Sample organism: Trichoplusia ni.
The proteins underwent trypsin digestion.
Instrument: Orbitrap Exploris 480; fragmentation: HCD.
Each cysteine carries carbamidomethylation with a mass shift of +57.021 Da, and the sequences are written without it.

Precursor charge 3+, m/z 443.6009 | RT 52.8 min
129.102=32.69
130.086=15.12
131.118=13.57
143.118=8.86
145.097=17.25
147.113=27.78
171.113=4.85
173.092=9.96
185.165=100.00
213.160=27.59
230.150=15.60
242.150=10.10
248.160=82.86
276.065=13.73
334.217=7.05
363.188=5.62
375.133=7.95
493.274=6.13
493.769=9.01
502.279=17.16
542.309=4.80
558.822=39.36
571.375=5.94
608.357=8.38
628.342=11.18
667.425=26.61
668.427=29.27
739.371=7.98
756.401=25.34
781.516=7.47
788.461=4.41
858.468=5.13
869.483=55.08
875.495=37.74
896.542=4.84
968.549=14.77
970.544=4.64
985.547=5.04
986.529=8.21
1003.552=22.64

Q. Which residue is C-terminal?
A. Lysine, K.

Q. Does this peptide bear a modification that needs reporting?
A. Modifications to report: none.

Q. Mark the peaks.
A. y1 147.11, y2 248.16, y3 363.19, y7 788.46, y8 875.50, y9 1003.55, y9²⁺ 502.28, y10²⁺ 558.82, y11²⁺ 608.36, b2 213.16, y1-H2O 129.10, y1-NH3 130.09, y2-H2O 230.15, y3-H2O²⁺ 173.09, y8-NH3 858.47, y9-H2O 985.55, y9-NH3 986.53, y9-H2O²⁺ 493.27, y9-NH3²⁺ 493.77, a2 185.17, IQ internal 242.15

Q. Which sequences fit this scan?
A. LVIQSGRLVDTK - firm

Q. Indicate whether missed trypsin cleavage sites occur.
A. Cleavage was missed after R7, for a total of 1.

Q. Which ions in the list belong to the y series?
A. y1, y2, y3, y7, y8, y9, y10 and y11.

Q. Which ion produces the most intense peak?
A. The peak at m/z 185.165 is assigned to a2, which represents the first 2 residues (LV), charge 1+, minus CO.